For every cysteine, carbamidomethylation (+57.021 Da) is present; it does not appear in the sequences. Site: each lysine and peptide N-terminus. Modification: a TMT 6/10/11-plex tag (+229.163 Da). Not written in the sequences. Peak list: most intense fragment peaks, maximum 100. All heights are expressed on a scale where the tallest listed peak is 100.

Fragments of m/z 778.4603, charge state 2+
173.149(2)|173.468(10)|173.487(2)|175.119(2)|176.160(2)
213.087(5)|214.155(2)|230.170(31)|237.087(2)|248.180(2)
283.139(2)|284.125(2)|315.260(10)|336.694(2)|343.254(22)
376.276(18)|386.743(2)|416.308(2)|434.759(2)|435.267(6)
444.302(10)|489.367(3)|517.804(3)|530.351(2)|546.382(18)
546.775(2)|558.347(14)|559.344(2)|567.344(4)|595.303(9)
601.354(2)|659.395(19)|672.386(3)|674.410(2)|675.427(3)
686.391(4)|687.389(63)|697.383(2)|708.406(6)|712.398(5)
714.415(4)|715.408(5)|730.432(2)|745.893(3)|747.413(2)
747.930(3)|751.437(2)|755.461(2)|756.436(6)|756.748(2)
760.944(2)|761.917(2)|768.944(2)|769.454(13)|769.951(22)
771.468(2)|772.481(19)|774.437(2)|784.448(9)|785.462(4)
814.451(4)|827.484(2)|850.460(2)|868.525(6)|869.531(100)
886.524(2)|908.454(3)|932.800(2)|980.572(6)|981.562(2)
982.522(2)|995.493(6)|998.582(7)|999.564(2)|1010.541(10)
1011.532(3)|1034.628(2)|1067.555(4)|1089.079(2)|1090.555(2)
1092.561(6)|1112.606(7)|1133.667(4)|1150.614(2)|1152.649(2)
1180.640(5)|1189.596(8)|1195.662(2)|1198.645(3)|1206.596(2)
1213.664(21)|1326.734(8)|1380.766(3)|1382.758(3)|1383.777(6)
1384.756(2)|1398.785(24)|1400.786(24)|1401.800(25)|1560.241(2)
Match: LTNEPPEGLK (99%)
Molecular formula: C64[13C]8H120N14[15N]2O21 | Calculated monoisotopic mass: 1554.9023 Da | Mass error: +2.4 ppm | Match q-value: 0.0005 | Source protein: Uncharacterized protein (CHLRE_09g403800v5, A8J1M5)
Peak identities:
ion	m/z
intact tag	230.170
internal PEG	284.125
a1	315.260
b1	343.254
y1	376.276
y5 2+	386.743
a2	416.308
y6 2+	435.267
b2	444.302
y2	489.367
a3	530.351
y3	546.382
b3	558.347
a4	659.395
y4	675.427
b4	687.389
y5-NH3	755.461
precursor-H2O 2+	769.454
precursor-NH3 2+	769.951
y5	772.481
b5	784.448
y6	869.531
y7-H2O	980.572
y7-NH3	981.562
y7	998.582
b7	1010.541
b8	1067.555
y8	1112.606
a9	1152.649
b9	1180.640
y9-H2O	1195.662
y9	1213.664

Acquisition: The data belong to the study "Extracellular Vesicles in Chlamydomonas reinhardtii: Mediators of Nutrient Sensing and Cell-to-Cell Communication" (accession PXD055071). This sample is of Chlamydomonas reinhardtii origin. Recorded for this sample: material: extracellular vesicles from culture medium. The protease used was trypsin. Precursors were fragmented using HCD; instrument: Orbitrap Fusion.